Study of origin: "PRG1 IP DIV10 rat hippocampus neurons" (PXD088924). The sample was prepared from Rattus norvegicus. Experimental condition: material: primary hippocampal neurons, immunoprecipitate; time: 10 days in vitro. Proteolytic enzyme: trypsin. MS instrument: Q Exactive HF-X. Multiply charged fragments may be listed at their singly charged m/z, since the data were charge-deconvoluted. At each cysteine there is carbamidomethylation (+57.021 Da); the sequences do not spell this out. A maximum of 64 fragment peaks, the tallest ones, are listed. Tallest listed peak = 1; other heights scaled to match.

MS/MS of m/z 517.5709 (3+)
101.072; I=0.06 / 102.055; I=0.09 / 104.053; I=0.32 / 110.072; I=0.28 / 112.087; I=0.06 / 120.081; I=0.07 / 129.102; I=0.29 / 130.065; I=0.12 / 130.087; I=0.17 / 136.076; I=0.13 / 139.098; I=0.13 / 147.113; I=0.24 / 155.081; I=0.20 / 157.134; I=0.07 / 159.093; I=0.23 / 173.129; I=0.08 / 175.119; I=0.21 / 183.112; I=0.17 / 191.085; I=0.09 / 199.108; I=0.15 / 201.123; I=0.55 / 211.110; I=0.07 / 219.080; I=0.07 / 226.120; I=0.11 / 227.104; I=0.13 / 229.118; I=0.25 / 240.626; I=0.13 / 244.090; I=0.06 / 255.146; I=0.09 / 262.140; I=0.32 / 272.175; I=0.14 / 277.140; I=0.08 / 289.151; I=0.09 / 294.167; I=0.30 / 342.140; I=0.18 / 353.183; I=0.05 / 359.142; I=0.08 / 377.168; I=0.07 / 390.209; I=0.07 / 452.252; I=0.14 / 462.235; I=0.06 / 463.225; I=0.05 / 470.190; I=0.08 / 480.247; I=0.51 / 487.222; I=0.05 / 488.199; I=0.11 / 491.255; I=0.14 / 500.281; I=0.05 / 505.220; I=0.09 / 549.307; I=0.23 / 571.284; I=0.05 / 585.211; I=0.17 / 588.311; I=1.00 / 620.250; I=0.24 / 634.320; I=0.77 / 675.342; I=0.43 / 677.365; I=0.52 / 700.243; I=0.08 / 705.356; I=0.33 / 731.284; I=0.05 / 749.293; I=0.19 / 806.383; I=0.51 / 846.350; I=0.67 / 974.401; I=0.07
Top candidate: RHWPGAPEDQDDK (prob. 99%)
Modifications: none | Molecular formula: C66H95N21O23 | Backbone bonds with an ion: 11 of 12 | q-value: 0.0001 | Neutral mass: 1549.691 Da | Residues whose order the peaks leave open: R1-H2
Explained peaks:
- y1 +K, 147.113
- y2 +D, 262.140
- y3 +D, 377.168
- y4 +Q, 505.220
- y5 +D, 620.250
- y6 +E, 749.293
- y7 +P, 846.350
- y9 +GA, 974.401
- b2 +RH, 294.167
- b3 +W, 480.247
- b3 2+, 240.626
- b4 2+ +P, 289.151
- b5 +G, 634.320
- b6 +A, 705.356
- b6 2+, 353.183
- y1-H2O, 129.102
- y1-NH3, 130.087
- y4-H2O, 487.222
- y4-NH3, 488.199
- y6-H2O, 731.284
- b2-NH3, 277.140
- b3-H2O, 462.235
- b3-NH3, 463.225
- a3, 452.252
- a6, 677.365
- internal PG, 155.081
- internal PE-CO, 199.108
- internal PGA, 226.120
- internal PE, 227.104
- internal DQ, 244.090
- internal PEDQ, 470.190
- internal PEDQD, 585.211
- internal PEDQDD, 700.243
- Q immonium, 101.072
- E immonium, 102.055
- H immonium, 110.072
- R-NH3 immonium, 112.087
- W immonium, 159.093